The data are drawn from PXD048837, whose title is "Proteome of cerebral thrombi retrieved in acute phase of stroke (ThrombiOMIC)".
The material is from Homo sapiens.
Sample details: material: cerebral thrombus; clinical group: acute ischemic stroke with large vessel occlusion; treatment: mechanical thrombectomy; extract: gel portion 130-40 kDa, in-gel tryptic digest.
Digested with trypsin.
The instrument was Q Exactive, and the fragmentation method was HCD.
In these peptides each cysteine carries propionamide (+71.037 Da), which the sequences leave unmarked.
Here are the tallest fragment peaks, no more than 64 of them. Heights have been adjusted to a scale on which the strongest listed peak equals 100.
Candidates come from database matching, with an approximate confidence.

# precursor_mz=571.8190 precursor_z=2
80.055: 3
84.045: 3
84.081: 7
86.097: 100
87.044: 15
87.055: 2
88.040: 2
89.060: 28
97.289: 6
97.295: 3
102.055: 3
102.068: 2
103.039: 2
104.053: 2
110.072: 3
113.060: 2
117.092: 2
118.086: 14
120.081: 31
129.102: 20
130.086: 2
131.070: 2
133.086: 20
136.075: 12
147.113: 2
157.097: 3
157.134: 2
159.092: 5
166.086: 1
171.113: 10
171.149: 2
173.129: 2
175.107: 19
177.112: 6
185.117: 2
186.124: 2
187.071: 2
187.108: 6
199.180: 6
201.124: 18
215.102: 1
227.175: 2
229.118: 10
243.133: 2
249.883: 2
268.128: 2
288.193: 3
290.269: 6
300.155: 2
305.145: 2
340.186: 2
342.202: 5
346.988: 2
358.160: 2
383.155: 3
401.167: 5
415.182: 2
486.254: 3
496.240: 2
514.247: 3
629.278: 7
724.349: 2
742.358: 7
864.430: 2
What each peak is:
m/z 86.10: L/I immonium
m/z 175.11: y2
m/z 201.12: a2
m/z 118.09: y1
m/z 229.12: b2
m/z 171.11: internal LG
m/z 742.36: b7
m/z 629.28: b6
m/z 199.18: internal II-CO
m/z 187.11: internal VD-CO
m/z 342.20: internal DII
m/z 401.17: internal EGVD
m/z 102.06: E immonium
m/z 157.10: y2-H2O
m/z 288.19: y3
m/z 514.25: b5
m/z 84.05: E-H2O immonium
m/z 486.25: a5
m/z 88.04: a1
m/z 724.35: b7-H2O
m/z 300.16: internal LEG
m/z 227.18: internal II
m/z 415.18: b4
m/z 243.13: internal LE
m/z 358.16: b3
m/z 496.24: b5-H2O
m/z 187.07: internal EG
m/z 215.10: internal VD
Proposed sequence: DLEGVDIILGV (very strong)
Mods: none | Mass error: +0.3 ppm | Explained intensity: 54% | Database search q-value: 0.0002 | Source protein: Protein 4.1 (EPB41, P11171) | Position in protein: 405-415 | Protein's organism: Homo sapiens | Measured neutral mass: 1141.623 Da | Termini: one end was not made by the enzyme | Order taken from the database: D1-L2